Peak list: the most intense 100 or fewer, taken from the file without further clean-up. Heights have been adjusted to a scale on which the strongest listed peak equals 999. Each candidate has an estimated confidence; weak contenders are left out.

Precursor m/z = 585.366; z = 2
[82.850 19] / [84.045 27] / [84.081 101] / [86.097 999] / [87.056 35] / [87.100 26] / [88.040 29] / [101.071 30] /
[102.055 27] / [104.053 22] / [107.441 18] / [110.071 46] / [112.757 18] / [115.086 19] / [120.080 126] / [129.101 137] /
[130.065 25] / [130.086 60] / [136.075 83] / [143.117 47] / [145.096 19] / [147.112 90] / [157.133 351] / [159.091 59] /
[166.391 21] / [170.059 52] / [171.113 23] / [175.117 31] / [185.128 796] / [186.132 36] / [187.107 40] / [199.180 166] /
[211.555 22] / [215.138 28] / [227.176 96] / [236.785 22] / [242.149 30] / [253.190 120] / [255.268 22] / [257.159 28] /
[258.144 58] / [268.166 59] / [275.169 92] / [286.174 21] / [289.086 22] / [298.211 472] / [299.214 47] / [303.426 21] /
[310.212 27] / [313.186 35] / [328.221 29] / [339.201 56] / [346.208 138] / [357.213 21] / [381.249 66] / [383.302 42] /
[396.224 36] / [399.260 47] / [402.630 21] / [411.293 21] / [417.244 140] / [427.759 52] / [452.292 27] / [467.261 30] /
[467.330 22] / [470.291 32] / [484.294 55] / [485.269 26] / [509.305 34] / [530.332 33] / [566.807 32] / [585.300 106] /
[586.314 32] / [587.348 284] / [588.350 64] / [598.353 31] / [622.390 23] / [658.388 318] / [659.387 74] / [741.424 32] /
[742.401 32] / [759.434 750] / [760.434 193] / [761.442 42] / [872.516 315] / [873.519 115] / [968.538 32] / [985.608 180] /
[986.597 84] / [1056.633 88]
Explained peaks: 147.112 is y1 +K; 275.169 is y2 +Q; 346.208 is y3 +A; 417.244 is y4 +A; 530.332 is y5 +L; 587.348 is y6 +G; 658.388 is y7 +A; 759.434 is y8 +T; 872.516 is y9 +L; 985.608 is y10 +L; 1056.633 is y11 +A; 185.128 is b2 +IA; 298.211 is b3 +L; 411.293 is b4 +L; 129.101 is y1-H2O; 130.086 is y1-NH3; 257.159 is y2-H2O; 258.144 is y2-NH3; 741.424 is y8-H2O; 742.401 is y8-NH3; 427.759 is y9-H2O++; 484.294 is y10-H2O++; 622.390 is b7-H2O; 157.133 is a2; 383.302 is a4; 143.117 is internal GL-CO; 171.113 is internal GL; 199.180 is internal LL-CO; 215.138 is internal LT; 227.176 is internal LL; 242.149 is internal AGL; 268.166 is internal LTA-H2O; 286.174 is internal LTA; 310.212 is internal LLT-H2O; 313.186 is internal AGLA; 328.221 is internal LLT; 399.260 is internal ALLT; 84.045 is immonium Q-NH3; 84.081 is immonium K-NH3; 86.097 is immonium L/I; 101.071 is immonium Q; 87.100 is immonium L/I isotope; 186.132 is b2 isotope; 299.214 is b3 isotope; 588.350 is y6 isotope; 659.387 is y7 isotope; 760.434 is y8 isotope; 761.442 is y8 2nd isotope; 873.519 is y9 isotope
Peptide matches:
- IALLTAGLAAQK, high
Theoretical neutral mass: 1168.7180 Da; Share of listed intensity explained: 81%; Cleavages seen: 11 of 11; Source protein: FAD dependent acyl-CoA dehydrogenase (BATR1942_14330, A0ABN3ZFG1); Measured neutral mass: 1168.717 Da

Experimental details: The sample material stems from Bacillus atrophaeus ATCC 9372. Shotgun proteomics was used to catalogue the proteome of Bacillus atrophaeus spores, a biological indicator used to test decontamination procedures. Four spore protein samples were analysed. Experimental condition: strain: ATCC 9372; material: spores; extract: SDS-PAGE single band, trypsin digest. Cleaved with trypsin. Which instrument? Q Exactive HF.